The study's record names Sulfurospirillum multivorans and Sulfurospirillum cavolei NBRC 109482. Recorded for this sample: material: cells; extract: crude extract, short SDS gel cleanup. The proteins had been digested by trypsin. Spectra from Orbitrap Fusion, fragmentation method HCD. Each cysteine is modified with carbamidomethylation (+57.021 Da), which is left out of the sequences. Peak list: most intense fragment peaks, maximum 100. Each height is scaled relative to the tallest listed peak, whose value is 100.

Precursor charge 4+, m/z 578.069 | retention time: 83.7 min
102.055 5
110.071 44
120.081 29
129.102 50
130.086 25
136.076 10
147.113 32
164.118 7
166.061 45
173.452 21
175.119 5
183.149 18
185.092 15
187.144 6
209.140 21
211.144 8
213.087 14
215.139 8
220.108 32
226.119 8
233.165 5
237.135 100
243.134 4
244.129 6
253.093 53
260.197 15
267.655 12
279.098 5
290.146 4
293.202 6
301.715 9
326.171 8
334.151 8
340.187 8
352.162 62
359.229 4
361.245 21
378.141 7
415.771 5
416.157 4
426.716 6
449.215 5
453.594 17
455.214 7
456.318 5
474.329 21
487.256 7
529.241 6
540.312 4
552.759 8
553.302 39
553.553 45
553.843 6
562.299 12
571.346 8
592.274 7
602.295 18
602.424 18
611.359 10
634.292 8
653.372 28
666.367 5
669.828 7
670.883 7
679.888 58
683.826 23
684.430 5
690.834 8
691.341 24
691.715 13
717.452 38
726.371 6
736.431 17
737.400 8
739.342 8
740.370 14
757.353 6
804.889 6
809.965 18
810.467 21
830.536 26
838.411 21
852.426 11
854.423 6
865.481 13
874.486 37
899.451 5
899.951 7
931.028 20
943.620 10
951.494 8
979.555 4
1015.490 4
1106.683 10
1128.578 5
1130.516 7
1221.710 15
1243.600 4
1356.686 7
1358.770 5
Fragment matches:
mz,ion
237.135,b2+
352.162,b3+
679.888,y11++
253.093,internal HD
129.102,y1-H2O+
553.553,y18++++ 13C
110.071,immonium H
553.302,y18++++
717.452,y6+
874.486,y14++
147.113,y1+
120.081,immonium F
653.372,y16+++
830.536,y7+
130.086,y1-NH3+
691.341,b6+
683.826,b11++
474.329,y4+
838.411,b7+
361.245,y3+
209.140,a2+
810.467,y13++ 13C
931.028,y15++
602.295,b10++
602.424,y5+
183.149,internal PI-CO
809.965,y13++
736.431,y12++
453.594,y11+++
185.092,internal DP-CO
260.197,y2+
1221.710,y10+
213.087,internal DP
740.370,b12++
865.481,y14-H2O++
691.715,y17+++
562.299,b5+
136.076,immonium Y
611.359,y10++
943.620,y8+
1106.683,y9+
301.715,y5++
951.494,b8+
334.151,b3-H2O+
737.400,y18+++
215.139,internal LT
340.187,internal PIE
326.171,internal DPI
211.144,internal PI
455.214,internal DPIE
670.883,y11-H2O++
487.256,internal PIEF
244.129,internal DK
529.241,internal IHDY
854.423,b14++
187.144,internal LT-CO
553.843,y9++
293.202,y5-NH3++
415.771,y7++
1358.770,y11+
449.215,b4+
456.318,y4-H2O+
102.055,immonium E
279.098,internal DY
540.312,y13+++
359.229,y6++
416.157,internal HDY
979.555,y16++
243.134,internal IE
First choice: VHDPIEFIHDYLLDKLTIK
Chance of being right: 99%
Calculated mass: 2308.2467 Da
Share of listed intensity explained: 82%
Backbone bonds with an ion: 18 of 18
Protein's organism: Sulfurospirillum multivorans
Precursor neutral mass: 2308.247 Da
Residues the ladder does not order: none